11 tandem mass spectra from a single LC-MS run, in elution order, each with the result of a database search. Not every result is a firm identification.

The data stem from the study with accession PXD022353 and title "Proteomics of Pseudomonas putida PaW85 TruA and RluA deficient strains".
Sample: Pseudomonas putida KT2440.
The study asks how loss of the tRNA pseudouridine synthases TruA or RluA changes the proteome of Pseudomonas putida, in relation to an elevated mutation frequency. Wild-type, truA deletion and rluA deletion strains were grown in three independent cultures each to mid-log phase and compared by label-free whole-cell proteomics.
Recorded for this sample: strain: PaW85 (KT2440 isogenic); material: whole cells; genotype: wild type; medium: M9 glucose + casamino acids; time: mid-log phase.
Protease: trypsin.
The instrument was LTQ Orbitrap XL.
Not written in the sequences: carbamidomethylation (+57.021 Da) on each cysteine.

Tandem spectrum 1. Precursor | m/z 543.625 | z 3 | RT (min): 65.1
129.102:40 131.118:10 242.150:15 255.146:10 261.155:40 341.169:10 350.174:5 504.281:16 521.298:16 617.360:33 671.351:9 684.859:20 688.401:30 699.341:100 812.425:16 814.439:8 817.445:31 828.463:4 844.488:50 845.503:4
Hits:
1. SERGPTAIEAIKDNK (probable)
Annotated peaks:
699.34: b7
261.16: y2
129.10: y1-H2O
617.36: y5
817.45: y7
688.40: y6
684.86: b13 2+
504.28: y4
812.43: b8
341.17: b7-H2O 2+
671.35: a7
350.17: b7 2+

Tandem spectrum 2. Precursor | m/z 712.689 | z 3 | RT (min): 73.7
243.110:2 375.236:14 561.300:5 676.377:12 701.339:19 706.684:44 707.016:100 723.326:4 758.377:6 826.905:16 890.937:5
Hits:
1. QNLQHQDRDAQQIADISR (probable)
Annotated peaks:
707.02: precursor-NH3 3+
706.68: precursor-H2O 3+
826.91: y14 2+
375.24: y3
758.38: y13 2+
561.30: y5
890.94: y15 2+
723.33: b12-NH3 2+
243.11: b2

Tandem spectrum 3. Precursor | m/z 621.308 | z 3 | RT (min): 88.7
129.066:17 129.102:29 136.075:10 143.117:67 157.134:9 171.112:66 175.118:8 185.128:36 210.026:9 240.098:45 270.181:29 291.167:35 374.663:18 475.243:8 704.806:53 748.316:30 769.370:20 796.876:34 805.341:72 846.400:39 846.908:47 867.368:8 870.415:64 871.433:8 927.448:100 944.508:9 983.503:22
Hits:
1. AVVAIHSEHLGPAMGGCR (probable)
Annotated peaks:
805.34: y8
143.12: a2
171.11: b2
704.81: y13 2+
846.91: y16 2+ M+1
846.40: y16 2+
185.13: int AI
796.88: y15 2+
748.32: y7
270.18: b3
374.66: y7 2+
157.13: int AI-CO
944.51: b9
175.12: y1

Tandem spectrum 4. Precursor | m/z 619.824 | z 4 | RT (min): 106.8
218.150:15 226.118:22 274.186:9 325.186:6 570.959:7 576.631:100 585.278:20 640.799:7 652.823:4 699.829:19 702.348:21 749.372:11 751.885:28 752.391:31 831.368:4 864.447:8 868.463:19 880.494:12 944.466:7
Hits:
1. GEIKPLNQVVTQGDEPTHASLSR (possible)
Annotated peaks:
585.28: y11 2+
868.46: y8
699.83: y13 2+
880.49: b8
749.37: y14 2+
640.80: y12-NH3 2+
325.19: int PLN

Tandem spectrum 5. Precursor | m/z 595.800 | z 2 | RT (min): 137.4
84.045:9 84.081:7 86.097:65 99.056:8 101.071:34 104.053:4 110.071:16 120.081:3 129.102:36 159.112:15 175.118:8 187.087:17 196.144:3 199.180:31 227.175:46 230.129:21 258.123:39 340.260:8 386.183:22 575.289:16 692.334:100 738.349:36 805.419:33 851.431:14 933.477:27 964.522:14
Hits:
1. AWQLPEQYR (confident)
Annotated peaks:
692.33: y5
86.10: immonium L/I
258.12: b2
101.07: immonium Q
805.42: y6
933.48: y7
386.18: b3
230.13: a2
84.05: immonium E-H2O
175.12: y1

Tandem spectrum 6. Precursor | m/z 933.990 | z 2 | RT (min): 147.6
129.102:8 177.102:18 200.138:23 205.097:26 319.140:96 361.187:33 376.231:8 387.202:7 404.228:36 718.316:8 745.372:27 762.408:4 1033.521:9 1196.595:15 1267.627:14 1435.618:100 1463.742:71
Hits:
1. AKGFPVAYVGDVVGTGSSR (probable)
Annotated peaks:
1463.74: y15
404.23: b4
205.10: int GF
200.14: b2
177.10: int GF-CO
1196.60: y12
1267.63: y13
1033.52: y11
376.23: a4
387.20: b4-NH3
762.41: y8

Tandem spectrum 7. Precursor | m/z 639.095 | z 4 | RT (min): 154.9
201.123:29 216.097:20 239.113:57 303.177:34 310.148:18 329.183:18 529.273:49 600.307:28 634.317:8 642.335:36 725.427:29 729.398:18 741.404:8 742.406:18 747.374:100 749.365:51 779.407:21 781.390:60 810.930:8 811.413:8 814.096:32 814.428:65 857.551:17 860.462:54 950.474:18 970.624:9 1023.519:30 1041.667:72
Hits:
1. LSQIVIHFKETPHYIFAPEQR (confident)
Annotated peaks:
747.37: y6
814.43: y20 3+ M+1
860.46: y7
529.27: y4
303.18: y2
814.10: y20 3+
1023.52: y8
201.12: b2
600.31: y5
216.10: int SQ
950.47: y15 2+
742.41: y18 3+
329.18: b3

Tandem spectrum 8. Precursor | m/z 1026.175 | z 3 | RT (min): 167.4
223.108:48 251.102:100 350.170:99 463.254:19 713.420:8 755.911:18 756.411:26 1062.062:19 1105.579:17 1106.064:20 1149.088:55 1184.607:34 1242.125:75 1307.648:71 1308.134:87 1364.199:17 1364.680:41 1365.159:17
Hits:
1. SYVLMDASSGNVLVENNGDERLPPASLTK (probable)
Annotated peaks:
251.10: b2
350.17: b3
1242.13: y24 2+
1307.65: y25 2+
1149.09: y22 2+
223.11: a2
1184.61: y23 2+
1062.06: y20 2+
463.25: b4
1105.58: y21 2+
1364.20: y26 2+
713.42: y7

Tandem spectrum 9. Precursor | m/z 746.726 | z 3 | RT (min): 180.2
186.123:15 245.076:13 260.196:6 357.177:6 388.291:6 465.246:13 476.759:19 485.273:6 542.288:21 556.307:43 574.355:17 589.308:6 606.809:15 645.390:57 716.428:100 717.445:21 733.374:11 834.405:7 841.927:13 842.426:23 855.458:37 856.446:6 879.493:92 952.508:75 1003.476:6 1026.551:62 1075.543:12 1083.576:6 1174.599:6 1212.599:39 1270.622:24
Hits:
1. AGIDKAPTTLDEFYAAADKLK (confident)
Annotated peaks:
716.43: y7
879.49: y8
1026.55: y9
645.39: y6
556.31: b6
1212.60: b12
855.46: b9
1270.62: y11
842.43: y15 2+ M+1
542.29: b11 2+
574.36: y5
606.81: b12 2+
245.08: int DE
841.93: y15 2+
1075.54: y20-NH3 2+
388.29: y3
357.18: b4
260.20: y2
1083.58: b11
485.27: b5

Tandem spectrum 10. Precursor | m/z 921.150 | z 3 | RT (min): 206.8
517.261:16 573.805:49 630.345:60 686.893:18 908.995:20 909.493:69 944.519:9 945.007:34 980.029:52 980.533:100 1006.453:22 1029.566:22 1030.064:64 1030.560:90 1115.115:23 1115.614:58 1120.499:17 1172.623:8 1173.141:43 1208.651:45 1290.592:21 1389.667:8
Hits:
1. EAASAVRPGGHLLIVGINPWSSWGMR (probable)
Annotated peaks:
630.35: b13 2+
573.81: b12 2+
1006.45: y8
1290.59: y11
686.89: b14 2+
1120.50: y9
517.26: b11 2+
1389.67: y12

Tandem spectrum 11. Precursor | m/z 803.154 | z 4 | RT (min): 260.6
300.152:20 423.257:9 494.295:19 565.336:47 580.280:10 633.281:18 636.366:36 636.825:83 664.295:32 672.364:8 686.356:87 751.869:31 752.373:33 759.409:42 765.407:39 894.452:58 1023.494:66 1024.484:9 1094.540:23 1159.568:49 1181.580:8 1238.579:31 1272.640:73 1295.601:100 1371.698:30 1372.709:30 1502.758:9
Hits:
1. LFQEDPKTEAIVMIGEIGGSAEEEAAAYIK (confident)
Annotated peaks:
1295.60: y13
686.36: b12 2+
636.83: b11 2+
1272.64: b11
1023.49: y9
894.45: y8
1159.57: b10
565.34: y5
765.41: y7
636.37: y6
752.37: b13 2+ M+1
1238.58: y12
751.87: b13 2+
1372.71: b12 M+1
1371.70: b12
1094.54: y10
300.15: int IGE
494.30: y4
633.28: b5
580.28: b10 2+
423.26: y3
1502.76: b13
1181.58: y11